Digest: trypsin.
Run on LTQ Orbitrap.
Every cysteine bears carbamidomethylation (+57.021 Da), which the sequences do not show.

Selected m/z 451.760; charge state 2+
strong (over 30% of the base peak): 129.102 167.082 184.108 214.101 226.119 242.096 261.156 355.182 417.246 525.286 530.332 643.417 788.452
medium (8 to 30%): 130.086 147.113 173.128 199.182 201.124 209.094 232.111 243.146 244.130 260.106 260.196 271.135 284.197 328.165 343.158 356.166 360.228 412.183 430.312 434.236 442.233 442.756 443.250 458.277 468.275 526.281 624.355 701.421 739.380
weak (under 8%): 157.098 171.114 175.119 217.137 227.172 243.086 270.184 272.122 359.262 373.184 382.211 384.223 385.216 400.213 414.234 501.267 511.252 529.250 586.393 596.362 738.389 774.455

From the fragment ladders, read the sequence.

Precursor (2+) at m/z 451.760: neutral mass 901.505 Da.

y ladder, read from the C-terminal end, beginning with water plus a proton (19.018):
y1 147.113: +128.095 = K
y2 261.156: +114.043 = N
y3 360.228: +99.072 = V
y4 417.246: +57.018 = G
y5 530.332: +113.086 = L/I
y6 643.417: +113.085 = L/I
y7 774.455: +131.038 = M
Between the last y ion and the whole peptide (MH+): 128.06 = Q

For the b series, read from the N-terminus and start from a proton (1.007):
b2 260.106: +259.099 = possibly C(+57.02) + V, or M + Q (order not shown)
b3 373.184: +113.078 = L/I

The spectrum is assigned to QMIIGVNK, calculated mass 901.506 Da. Telling L from I takes more than these masses.

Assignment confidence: 0.99
Labelled peaks: y1-H2O (129.102); y1-NH3 (130.086); y1 (147.113); GV internal (157.098); IG internal (171.114); a2 (232.111); b2-H2O (242.096); y2-H2O (243.146); y2-NH3 (244.130); b2 (260.106); y2 (261.156); IGV internal (270.184); IIG internal (284.197); b3-H2O (355.182); b3-NH3 (356.166); y3 (360.228); b3 (373.184); IGVN internal (384.223); y4-NH3 (400.213); y4 (417.246); precursor-H2O++ (442.756); precursor-NH3++ (443.250); b5-H2O (525.286); y5 (530.332); b6-H2O (624.355); y6 (643.417); b7-H2O (738.389); b7-NH3 (739.380); y7 (774.455)